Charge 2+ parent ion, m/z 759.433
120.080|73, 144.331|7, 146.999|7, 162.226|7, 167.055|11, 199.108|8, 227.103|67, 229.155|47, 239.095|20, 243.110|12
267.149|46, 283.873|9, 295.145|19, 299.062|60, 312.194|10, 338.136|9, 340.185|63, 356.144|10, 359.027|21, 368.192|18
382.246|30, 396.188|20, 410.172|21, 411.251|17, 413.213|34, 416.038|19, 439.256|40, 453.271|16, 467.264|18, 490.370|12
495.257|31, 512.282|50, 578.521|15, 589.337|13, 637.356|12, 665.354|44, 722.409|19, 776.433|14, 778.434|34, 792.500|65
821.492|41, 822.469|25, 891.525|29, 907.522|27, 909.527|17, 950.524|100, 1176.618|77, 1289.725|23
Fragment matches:
m/z 229.16: y(2)
m/z 243.11: b(2)
m/z 338.14: int(EPE-H2O)
m/z 340.19: int(PEI)
m/z 356.14: int(EPE)
m/z 396.19: b(4)-NH3
m/z 413.21: b(4)
m/z 439.26: int(PIVE)
m/z 453.27: y(4)-H2O
m/z 495.26: b(5)-NH3
m/z 512.28: b(5)
m/z 665.35: int(PIVEPE)
m/z 722.41: b(7)
m/z 778.43: y(7)-H2O
m/z 821.49: b(8)
m/z 891.53: y(8)-H2O
m/z 909.53: y(8)
m/z 950.52: b(9)
m/z 1176.62: b(11)
m/z 1289.73: b(12)
Putative peptide: QNGIVPIVEPEILP - almost certain
Modifications: none | Chemical formula: C70H116N16O21 | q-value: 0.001

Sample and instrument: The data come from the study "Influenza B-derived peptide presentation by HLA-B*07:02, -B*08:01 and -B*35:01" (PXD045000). Taxon: Homo sapiens. Conditions of this sample: strain: C1R.B*07:02; material: B-lymphoblastoid cells; genotype: transfected with HLA-B*07:02; treatment: uninfected; extract: HLA class I peptides immunopurified with W6/32 antibody; fraction: pool 3. Note that the peptides were measured with no protease digestion. Source instrument: Q Exactive.